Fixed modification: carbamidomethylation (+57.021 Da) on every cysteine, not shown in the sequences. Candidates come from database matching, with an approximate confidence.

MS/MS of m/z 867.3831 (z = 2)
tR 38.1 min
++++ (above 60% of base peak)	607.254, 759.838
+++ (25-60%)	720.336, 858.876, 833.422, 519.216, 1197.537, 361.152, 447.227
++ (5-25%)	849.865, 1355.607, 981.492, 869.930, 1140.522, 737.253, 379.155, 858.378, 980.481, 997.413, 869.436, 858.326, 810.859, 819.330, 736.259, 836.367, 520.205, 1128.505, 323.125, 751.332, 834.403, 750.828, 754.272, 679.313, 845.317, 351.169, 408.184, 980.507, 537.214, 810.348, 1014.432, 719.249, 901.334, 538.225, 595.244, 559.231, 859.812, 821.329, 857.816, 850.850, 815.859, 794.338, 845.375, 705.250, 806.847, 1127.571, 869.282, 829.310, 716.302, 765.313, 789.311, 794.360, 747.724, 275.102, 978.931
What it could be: {"NTYGTGCFLLCNTGR": "99%"}
PTMs: only the fixed ones | Molecular formula: C72H112N22O24S2 | Calculated mass: 1732.7661 Da | Explained intensity: 63% | Bonds covered: 10 of 14 | Neutral mass: 1732.752 Da
Fragment matches:
607.25	y5
759.84	y13 2+
720.34	y6
858.88	precursor-NH3 2+
833.42	y7
519.22	b5-H2O
1197.54	y10
361.15	b3-H2O
447.23	y4
1355.61	y12
1140.52	y9
737.25	b7-NH3
379.16	b3
858.38	precursor-H2O 2+
997.41	b9-NH3
736.26	b7-H2O
520.21	b5-NH3
751.33	y13-NH3 2+
750.83	y13-H2O 2+
754.27	b7
351.17	a3
980.51	y8
537.21	b5
810.35	y14 2+
1014.43	b9
901.33	b8

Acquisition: Conditions of this sample: organism: Macaca fascicularis; material: sperm. Digest: trypsin. The peptides were measured on timsTOF Pro.